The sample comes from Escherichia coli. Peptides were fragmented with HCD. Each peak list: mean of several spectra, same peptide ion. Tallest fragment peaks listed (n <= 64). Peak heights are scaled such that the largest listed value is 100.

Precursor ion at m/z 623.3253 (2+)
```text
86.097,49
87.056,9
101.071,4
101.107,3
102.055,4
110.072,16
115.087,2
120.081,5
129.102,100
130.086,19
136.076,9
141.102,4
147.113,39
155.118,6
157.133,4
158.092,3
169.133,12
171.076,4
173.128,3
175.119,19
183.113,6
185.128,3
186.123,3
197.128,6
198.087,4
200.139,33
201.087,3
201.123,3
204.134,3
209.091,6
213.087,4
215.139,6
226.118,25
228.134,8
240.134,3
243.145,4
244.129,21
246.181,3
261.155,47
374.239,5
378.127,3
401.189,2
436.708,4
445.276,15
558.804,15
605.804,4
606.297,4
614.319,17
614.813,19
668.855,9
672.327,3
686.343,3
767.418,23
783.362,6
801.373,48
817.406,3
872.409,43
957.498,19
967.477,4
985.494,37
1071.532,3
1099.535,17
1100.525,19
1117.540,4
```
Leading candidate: EIRDTADALNK (prob. 0.99)
Mods: none | Chemical formula: C51H88N16O20 | Calculated mass: 1244.6361 Da | Share of listed intensity explained: 75%
Fragment ions:
```text
86.097,49 [imm L/I]
87.056,9 [imm N]
101.071,4 [?]
101.107,3 [imm K]
102.055,4 [a1]
110.072,16 [?]
115.087,2 [?]
120.081,5 [?]
129.102,100 [y1-H2O]
130.086,19 [y1-NH3]
136.076,9 [?]
141.102,4 [?]
147.113,39 [y1]
155.118,6 [?]
157.133,4 [internal AL-CO]
158.092,3 [?]
169.133,12 [?]
171.076,4 [?]
173.128,3 [?]
175.119,19 [?]
183.113,6 [?]
185.128,3 [internal AL]
186.123,3 [?]
197.128,6 [?]
198.087,4 [?]
200.139,33 [internal LN-CO]
201.087,3 [?]
201.123,3 [?]
204.134,3 [?]
209.091,6 [?]
213.087,4 [?]
215.139,6 [a2]
226.118,25 [?]
228.134,8 [internal LN]
240.134,3 [?]
243.145,4 [y2-H2O]
244.129,21 [y2-NH3]
246.181,3 [?]
261.155,47 [y2]
374.239,5 [y3]
378.127,3 [?]
401.189,2 [b7++]
436.708,4 [b8++]
445.276,15 [y4]
558.804,15 [y10++]
605.804,4 [?]
606.297,4 [?]
614.319,17 [precursor-H2O++]
614.813,19 [precursor-NH3++]
668.855,9 [?]
672.327,3 [?]
686.343,3 [b6]
767.418,23 [?]
783.362,6 [b7-H2O]
801.373,48 [b7]
817.406,3 [?]
872.409,43 [b8]
957.498,19 [a9]
967.477,4 [b9-H2O]
985.494,37 [b9]
1071.532,3 [a10]
1099.535,17 [b10]
1100.525,19 [b10 isotope]
1117.540,4 [?]
```